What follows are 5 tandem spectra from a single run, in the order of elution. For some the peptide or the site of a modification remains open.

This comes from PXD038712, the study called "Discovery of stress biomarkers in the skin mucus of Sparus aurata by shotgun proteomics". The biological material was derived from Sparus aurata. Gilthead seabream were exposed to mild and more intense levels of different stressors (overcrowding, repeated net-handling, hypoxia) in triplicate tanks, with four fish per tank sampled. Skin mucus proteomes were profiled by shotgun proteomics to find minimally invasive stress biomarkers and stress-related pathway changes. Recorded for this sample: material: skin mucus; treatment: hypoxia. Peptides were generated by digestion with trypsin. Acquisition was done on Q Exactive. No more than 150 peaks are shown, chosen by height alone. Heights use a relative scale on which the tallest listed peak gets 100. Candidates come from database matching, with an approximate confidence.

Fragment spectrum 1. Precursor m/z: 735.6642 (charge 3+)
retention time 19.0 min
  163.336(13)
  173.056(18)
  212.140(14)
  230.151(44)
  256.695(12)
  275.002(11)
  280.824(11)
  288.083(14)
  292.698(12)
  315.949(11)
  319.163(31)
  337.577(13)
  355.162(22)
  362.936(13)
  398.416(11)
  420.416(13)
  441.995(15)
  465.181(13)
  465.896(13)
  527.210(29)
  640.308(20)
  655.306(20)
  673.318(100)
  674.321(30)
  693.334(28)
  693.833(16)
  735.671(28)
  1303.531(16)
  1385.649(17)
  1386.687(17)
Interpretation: AYSHHSHVNVSWC(cam)FVC(cam)SK - weak or NGDSSETKPDAAETKPAADGDK as its M+1 isotope - very weak
Different peptides fit this precursor.
Ion assignments, assuming the first: y5 at 640.308, y11(2+) at 693.334, y11(2+) iso1 at 693.833, y11 at 1385.649

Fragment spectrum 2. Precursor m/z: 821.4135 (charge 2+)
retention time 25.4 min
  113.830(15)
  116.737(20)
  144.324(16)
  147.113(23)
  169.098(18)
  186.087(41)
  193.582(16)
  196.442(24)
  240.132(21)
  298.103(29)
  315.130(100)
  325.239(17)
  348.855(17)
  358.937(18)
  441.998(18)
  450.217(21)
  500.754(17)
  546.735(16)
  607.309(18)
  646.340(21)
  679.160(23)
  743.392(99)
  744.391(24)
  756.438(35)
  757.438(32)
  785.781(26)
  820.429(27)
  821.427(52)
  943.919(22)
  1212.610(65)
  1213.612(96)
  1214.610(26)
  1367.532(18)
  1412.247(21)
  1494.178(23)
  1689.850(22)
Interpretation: unassigned

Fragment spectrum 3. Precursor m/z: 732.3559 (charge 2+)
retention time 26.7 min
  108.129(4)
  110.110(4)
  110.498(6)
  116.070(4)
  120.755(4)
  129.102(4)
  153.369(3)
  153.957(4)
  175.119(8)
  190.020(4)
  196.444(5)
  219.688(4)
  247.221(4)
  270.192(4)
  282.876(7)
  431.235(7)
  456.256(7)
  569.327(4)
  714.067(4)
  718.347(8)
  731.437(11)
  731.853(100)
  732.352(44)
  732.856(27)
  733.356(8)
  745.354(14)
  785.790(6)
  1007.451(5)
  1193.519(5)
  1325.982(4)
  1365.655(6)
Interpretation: unknown

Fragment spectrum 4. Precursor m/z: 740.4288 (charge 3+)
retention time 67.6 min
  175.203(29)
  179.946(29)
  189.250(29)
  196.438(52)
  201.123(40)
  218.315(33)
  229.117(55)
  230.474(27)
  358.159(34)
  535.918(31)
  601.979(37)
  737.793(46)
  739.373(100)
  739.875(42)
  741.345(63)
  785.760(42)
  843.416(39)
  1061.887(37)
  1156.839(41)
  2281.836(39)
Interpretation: unidentified

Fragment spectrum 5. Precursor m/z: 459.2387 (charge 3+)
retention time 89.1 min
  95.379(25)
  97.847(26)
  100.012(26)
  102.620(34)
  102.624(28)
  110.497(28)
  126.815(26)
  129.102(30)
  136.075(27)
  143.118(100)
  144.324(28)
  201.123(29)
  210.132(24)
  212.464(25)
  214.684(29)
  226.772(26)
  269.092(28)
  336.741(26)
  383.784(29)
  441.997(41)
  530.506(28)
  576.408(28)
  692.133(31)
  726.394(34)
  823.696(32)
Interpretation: not identified